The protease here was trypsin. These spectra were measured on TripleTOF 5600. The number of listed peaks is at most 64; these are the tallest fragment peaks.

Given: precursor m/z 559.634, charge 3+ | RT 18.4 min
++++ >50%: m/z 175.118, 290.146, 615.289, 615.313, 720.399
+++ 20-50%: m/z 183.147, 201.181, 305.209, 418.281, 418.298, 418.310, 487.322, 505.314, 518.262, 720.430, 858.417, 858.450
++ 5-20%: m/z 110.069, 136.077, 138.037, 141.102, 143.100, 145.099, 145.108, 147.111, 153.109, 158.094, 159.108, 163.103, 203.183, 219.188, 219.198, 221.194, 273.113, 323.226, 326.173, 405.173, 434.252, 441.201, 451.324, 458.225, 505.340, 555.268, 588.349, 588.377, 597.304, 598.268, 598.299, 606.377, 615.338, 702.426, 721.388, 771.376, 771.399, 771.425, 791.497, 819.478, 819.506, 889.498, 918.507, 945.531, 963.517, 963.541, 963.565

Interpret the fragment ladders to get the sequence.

A precursor at m/z 559.634 with charge 3+ means a neutral mass of 1675.880 Da.

y series, read from the C-terminus, beginning at water plus a proton (19.018):
y1 175.118: +156.100 = R
y2 290.146: +115.028 = D
y3 405.173: +115.027 = D
y4 518.262: +113.089 = L/I
y5 615.313: +97.051 = P
y ion 771.399: +156.086 = a gap that could be R, or G + V
y ion 858.417: +87.018 = S
Last y ion to whole peptide (MH+): 818.47 = an unresolved gap

Beginning at a proton (1.007), read the b ions from the N-terminus:
b1 418.298: +417.291 = L/I with the terminal +304.21
b2 505.340: +87.042 = S
b3 606.377: +101.037 = T
b4 720.430: +114.053 = N
b ion 963.541: +243.111 = a gap that could be G + W

Joining the ladders at b 720.430 and y 858.417: 99.05 = V
Joining the ladders at b 963.541 and y 771.399: 57.05 = G
Joining the ladders at b 963.541 and y 615.313: 99.04 = V

Peptide: (+304.21)-LSTNVSGVPLDDR | calculated mass: 1675.905 Da. The steps do not tell L from I, so the letters chosen there are not shown by the ladders.

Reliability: 0.99
Labelled peaks: 175.118: y1, 290.146: y2, 405.173: y3, 518.262: y4, 615.313: y5, 771.399: y7, 858.417: y8, 418.298: b1, 505.340: b2, 606.377: b3, 720.430: b4, 819.478: b5, 963.541: b7, 158.094: y1-NH3, 273.113: y2-NH3, 597.304: y5-H2O, 487.322: b2-H2O, 588.377: b3-H2O, 889.498: b6-NH3, 945.531: b7-H2O, 791.497: a5, 326.173: int. PLD, 441.201: int. PLDD, 305.209: whole tag